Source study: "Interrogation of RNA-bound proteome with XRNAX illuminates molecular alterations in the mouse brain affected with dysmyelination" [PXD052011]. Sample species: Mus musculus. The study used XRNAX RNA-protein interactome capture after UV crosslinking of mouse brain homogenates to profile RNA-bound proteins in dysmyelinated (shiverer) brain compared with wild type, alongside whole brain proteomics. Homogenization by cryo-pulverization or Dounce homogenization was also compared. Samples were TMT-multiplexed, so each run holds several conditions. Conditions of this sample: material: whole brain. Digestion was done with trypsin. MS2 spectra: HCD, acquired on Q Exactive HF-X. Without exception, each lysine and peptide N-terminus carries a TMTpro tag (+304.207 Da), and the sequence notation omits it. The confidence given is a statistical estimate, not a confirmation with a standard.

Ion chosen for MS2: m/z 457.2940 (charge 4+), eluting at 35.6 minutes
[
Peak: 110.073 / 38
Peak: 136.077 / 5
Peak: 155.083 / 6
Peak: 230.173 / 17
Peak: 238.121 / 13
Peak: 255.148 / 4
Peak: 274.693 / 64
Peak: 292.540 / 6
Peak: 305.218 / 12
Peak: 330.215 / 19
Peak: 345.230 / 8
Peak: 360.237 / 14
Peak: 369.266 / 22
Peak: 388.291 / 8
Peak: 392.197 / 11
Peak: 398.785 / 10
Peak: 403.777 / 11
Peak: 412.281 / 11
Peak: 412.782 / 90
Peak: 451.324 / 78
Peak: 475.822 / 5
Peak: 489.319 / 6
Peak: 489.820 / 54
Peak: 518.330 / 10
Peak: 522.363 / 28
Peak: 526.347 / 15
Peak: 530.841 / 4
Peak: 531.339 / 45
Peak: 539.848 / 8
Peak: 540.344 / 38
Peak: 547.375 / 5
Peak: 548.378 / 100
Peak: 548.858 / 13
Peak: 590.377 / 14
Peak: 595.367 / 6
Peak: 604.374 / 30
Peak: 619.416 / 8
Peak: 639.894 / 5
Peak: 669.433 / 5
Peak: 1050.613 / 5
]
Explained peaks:
  155.083 int. PG
  274.693 y2 2+
  305.218 cleaved tag
  369.266 b1 2+
  403.777 b2-H2O 2+
  412.782 b2 2+
  451.324 y1
  489.820 b4 2+
  531.339 b5-H2O 2+
  540.344 b5 2+
  548.378 y2
  595.367 b6-H2O 2+
  604.374 b6 2+
  619.416 y3
  639.894 b7 2+
Best hit: KSPGTQAPK
P(correct): 99%
Mods: only the fixed ones | Formula: C63[13C]21H143N15[15N]6O22 | Explained intensity: 67% | Cleavages seen: 7 of 8 | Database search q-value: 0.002 | Protein: Nucleolar and coiled-body phosphoprotein 1 (Nolc1, E9Q5C9) | Position in protein: 311-319 | Measured neutral mass: 1825.147 Da | Residues the ladder does not order: P3-G4